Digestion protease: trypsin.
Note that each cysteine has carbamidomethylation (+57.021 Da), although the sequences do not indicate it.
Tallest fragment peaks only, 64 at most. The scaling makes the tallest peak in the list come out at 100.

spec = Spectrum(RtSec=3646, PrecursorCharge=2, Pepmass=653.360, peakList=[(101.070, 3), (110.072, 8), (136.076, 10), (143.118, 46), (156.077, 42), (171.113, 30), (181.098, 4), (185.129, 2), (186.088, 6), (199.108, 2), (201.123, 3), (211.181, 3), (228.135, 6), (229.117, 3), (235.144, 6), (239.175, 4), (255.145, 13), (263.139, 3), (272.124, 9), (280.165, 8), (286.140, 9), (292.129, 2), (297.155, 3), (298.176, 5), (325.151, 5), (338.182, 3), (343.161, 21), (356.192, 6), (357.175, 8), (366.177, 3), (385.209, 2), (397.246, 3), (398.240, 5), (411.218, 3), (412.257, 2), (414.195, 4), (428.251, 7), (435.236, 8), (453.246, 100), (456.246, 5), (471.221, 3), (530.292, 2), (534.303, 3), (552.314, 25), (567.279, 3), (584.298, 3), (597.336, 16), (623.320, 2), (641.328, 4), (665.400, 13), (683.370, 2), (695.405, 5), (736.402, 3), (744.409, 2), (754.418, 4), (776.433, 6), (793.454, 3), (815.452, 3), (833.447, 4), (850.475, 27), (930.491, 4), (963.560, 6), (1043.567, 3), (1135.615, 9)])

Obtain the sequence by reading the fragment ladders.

Taking the precursor at m/z 653.360 with its charge of 2+, we get a neutral mass of 1304.705 Da.

Starting from water plus a proton (19.018), the y series reads from the C-terminus:
y1 156.077: +137.059 = H
y2 255.145: +99.068 = V
y3 356.192: +101.047 = T
y4 453.246: +97.054 = P
y5 552.314: +99.068 = V
y6 665.400: +113.086 = L/I
y7 793.454: +128.054 = Q
y8 850.475: +57.021 = G
y9 963.560: +113.085 = L/I
y11 1135.615: +172.055 = possibly D + G
Delta mass, final y ion to intact peptide (MH+): 170.10 = possibly A + V, or G + L/I

Series: b; read from: N-terminus; start: a proton (1.007):
b2 171.113: +170.106 = possibly A + V, or G + L/I
b3 228.135: +57.022 = G
b4 343.161: +115.026 = D
b5 456.246: +113.085 = L/I
b7 641.328: +185.082 = possibly A + N, or G + Q
b8 754.418: +113.090 = L/I

The steps fix <gap 170.106>GDLGQLVPTVH, where a mass stands for residues that they leave open. Read L as L or I.

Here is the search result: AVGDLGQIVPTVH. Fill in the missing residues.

The gap of 170.106 is AV, calculated 170.106.
Its calculated mass is 1304.709 Da, and the precursor gives 1304.705.

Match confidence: 99%
Assignments:
| m/z | ion |
|---|---|
| 156.077 | y1 +H |
| 255.145 | y2 +V |
| 356.192 | y3 +T |
| 453.246 | y4 +P |
| 552.314 | y5 +V |
| 665.400 | y6 +I |
| 793.454 | y7 +Q |
| 850.475 | y8 +G |
| 963.560 | y9 +L |
| 1135.615 | y11 +GD |
| 171.113 | b2 +AV |
| 228.135 | b3 +G |
| 343.161 | b4 +D |
| 456.246 | b5 +L |
| 641.328 | b7 +GQ |
| 754.418 | b8 +I |
| 338.182 | y3-H2O |
| 435.236 | y4-H2O |
| 534.303 | y5-H2O |
| 776.433 | y7-NH3 |
| 833.447 | y8-NH3 |
| 325.151 | b4-H2O |
| 623.320 | b7-H2O |
| 736.402 | b8-H2O |
| 143.118 | a2 |
| 428.251 | a5 |
| 181.098 | int PT-H2O |
| 186.088 | int GQ |
| 199.108 | int PT |
| 201.123 | int TV |
| 229.117 | int DL |
| 272.124 | int VGD |
| 280.165 | int VPT-H2O |
| 286.140 | int GDL |
| 298.176 | int VPT |
| 385.209 | int VGDL |
| 397.246 | int VPTV |
| 398.240 | int GQIV |
| 412.257 | int LGQI |
| 414.195 | int DLGQ |
| 101.070 | Q immonium |
| 110.072 | H immonium |